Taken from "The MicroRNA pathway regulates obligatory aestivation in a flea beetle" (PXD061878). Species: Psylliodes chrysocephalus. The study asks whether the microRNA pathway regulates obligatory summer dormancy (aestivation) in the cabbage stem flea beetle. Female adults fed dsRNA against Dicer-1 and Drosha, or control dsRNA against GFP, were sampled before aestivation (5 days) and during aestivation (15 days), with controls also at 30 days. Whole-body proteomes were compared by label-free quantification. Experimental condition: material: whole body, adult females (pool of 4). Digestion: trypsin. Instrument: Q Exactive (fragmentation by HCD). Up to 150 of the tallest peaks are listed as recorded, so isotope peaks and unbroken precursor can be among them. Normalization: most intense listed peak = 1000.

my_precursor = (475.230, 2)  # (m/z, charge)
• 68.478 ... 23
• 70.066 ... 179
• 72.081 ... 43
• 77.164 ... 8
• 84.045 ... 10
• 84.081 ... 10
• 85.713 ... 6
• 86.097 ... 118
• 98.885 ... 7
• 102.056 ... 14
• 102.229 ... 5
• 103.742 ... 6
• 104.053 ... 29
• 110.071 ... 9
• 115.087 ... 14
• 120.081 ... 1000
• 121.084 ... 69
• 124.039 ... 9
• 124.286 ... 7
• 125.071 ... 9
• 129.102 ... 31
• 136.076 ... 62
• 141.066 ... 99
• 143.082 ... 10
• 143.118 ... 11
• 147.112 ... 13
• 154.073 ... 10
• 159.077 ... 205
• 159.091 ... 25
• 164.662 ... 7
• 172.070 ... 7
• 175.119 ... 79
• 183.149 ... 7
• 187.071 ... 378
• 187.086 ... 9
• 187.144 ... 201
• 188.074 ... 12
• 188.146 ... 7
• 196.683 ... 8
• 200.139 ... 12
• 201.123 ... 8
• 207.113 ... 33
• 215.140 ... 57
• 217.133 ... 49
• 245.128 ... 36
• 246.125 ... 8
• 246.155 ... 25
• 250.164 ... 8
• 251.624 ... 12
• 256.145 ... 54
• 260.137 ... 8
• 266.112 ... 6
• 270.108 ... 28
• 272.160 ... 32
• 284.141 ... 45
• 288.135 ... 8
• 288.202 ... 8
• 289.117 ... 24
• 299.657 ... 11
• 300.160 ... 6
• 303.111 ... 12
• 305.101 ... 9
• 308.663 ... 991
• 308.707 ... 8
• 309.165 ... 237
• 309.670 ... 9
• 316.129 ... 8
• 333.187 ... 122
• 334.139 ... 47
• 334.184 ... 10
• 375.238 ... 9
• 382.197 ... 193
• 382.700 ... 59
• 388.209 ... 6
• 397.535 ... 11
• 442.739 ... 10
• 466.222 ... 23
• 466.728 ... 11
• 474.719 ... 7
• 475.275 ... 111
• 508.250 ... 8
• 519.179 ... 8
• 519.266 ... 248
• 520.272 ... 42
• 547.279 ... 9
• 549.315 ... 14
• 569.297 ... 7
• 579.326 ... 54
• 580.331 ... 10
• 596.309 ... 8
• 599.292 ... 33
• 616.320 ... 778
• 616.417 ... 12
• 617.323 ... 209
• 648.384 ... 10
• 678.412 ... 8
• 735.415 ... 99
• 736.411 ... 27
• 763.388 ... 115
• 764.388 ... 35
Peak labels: 175.119 y_1 +R, 246.155 y_2 +A, 333.187 y_3 +S, 519.266 y_4 +W, 260.137 y_4(2+), 616.320 y_5 +P, 308.663 y_5(2+), 763.388 y_6 +F, 382.197 y_6(2+), 187.071 b_2 +GE, 334.139 b_3 +F, 251.624 y_4-NH3(2+), 599.292 y_5-NH3, 299.657 y_5-H2O(2+), 316.129 b_3-H2O, 159.077 a_2, 466.222 parent-H2O(2+), 217.133 internal FP-CO, 245.128 internal FP, 256.145 internal PW-CO, 284.141 internal PW, 70.066 immonium P, 84.045 immonium E-H2O, 102.056 immonium E, 120.081 immonium F, 159.091 immonium W, 121.084 immonium F+i, 188.074 b_2+i, 300.160 y_5-H2O(2+)+i, 309.165 y_5(2+)+i, 382.700 y_6(2+)+i, 466.728 parent-H2O(2+)+i, 520.272 y_4+i, 617.323 y_5+i, 764.388 y_6+i
Top hit: GEFPWSAR, near certain, 99%
Modified residues: none
Formula: C44H60N12O12
Share of listed intensity explained: 78%
Bond coverage: 6 of 7
Measured neutral mass: 948.445 Da
Order not fixed by the main ion series: G1-E2